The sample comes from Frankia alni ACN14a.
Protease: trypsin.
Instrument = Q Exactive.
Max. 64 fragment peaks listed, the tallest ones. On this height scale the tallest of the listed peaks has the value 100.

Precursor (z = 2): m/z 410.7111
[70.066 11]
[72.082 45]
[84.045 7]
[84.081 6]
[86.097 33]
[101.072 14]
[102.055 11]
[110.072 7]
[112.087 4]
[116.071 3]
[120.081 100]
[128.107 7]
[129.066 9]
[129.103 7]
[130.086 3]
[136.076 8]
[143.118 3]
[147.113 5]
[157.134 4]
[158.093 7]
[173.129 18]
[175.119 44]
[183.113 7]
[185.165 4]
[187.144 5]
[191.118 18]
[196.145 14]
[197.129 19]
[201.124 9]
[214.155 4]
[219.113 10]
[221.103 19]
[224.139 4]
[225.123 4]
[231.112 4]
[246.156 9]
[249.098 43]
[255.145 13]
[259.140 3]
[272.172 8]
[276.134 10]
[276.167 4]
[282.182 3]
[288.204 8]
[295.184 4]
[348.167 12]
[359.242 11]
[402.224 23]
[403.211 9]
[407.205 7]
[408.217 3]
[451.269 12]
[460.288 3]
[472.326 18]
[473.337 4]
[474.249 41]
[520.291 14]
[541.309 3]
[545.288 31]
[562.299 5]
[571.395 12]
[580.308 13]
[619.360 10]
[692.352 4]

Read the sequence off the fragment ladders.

With m/z 410.7111 and charge 2+, the precursor has a neutral mass of 819.408 Da.

Here is the y series, read from the C-terminus and starting from water plus a proton (19.018):
y1 175.119: +156.101 = R
y2 272.172: +97.053 = P
y3 403.211: +131.039 = M
y4 474.249: +71.038 = A
y5 545.288: +71.039 = A
y6 692.352: +147.064 = F
Final y -> MH+: 128.06 = a gap that could be Q, or A + G

b ladder, starting at 1.007 for a proton, read from the N-terminus:
b ion 129.066: +128.059 = a gap that could be Q, or A + G
b ion 276.134: +147.068 = F

These singly charged ions give only part of the sequence: {128.059}FAAMPR.

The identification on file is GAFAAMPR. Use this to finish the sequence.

The gap of 128.059 is GA, calculated 128.059.
The whole peptide comes to 819.406 Da, against 819.408 measured.

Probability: 99%
Ions assigned: 175.12 y1, 272.17 y2, 403.21 y3, 474.25 y4, 545.29 y5, 692.35 y6, 129.07 b2, 276.13 b3, 158.09 y1-NH3, 255.15 y2-NH3, 101.07 a2, 70.07 imm. P, 112.09 imm. R-NH3, 120.08 imm. F